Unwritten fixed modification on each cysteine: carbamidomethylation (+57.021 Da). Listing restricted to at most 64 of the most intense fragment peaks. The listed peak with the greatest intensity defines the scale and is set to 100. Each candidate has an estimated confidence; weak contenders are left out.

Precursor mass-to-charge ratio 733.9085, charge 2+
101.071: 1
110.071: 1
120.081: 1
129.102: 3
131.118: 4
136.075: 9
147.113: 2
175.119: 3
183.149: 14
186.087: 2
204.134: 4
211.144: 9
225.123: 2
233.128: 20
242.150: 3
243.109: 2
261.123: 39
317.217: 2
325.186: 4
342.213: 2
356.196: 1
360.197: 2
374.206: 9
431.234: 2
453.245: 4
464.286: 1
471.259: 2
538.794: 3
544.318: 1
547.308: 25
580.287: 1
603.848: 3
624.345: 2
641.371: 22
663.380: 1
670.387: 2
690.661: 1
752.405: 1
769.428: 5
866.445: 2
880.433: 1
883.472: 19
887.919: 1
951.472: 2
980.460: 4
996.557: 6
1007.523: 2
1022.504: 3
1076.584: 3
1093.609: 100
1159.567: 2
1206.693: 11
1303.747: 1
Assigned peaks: [(101.071, "imm(Q)"), (136.075, "imm(Y)"), (175.119, "y1"), (183.149, "internal-PI-CO"), (186.087, "internal-GQ"), (211.144, "internal-PI"), (233.128, "a2"), (243.109, "b2-H2O"), (261.123, "b2"), (325.186, "internal-PIN"), (356.196, "b3-H2O"), (360.197, "y3"), (374.206, "b3"), (431.234, "y4"), (453.245, "b4-H2O"), (471.259, "b4"), (538.794, "y10-NH3++"), (544.318, "y5"), (547.308, "y10++"), (603.848, "y11++"), (624.345, "y6-NH3"), (641.371, "y6"), (663.380, "internal-PIPINQ"), (752.405, "y7-NH3"), (769.428, "y7"), (866.445, "y8-NH3"), (883.472, "y8"), (996.557, "y9"), (1076.584, "y10-NH3"), (1093.609, "y10"), (1206.693, "y11"), (1303.747, "y12")]
Match: YPIPINQPLAGQR (0.99)
PTMs: none; Formula: C67H107N19O18; Theoretical neutral mass: 1465.8041 Da; Explained intensity: 88%; Bond coverage: 11 of 12; Order not fixed by the main ion series: G11-Q12
Further peaks fit a co-eluting peptide: IQGQNQEMLHAACQQFLGK [z=3] - y1 147.113, y2 204.134, b2 242.150, y3 317.217, y4 464.286, y7 880.433, y8 951.472, y9 1022.504, y10 1159.567

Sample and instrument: The biological source of the sample is Actinia fragacea. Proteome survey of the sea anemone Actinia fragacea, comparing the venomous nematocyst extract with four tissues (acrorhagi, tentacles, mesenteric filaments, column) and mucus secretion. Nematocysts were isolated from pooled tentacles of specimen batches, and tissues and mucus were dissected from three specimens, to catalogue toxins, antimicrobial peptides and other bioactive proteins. Experimental condition: material: nematocysts; extract: SDT buffer protein extract, trypsin digest. Peptides were generated by digestion with trypsin. The instrument was Q Exactive HF.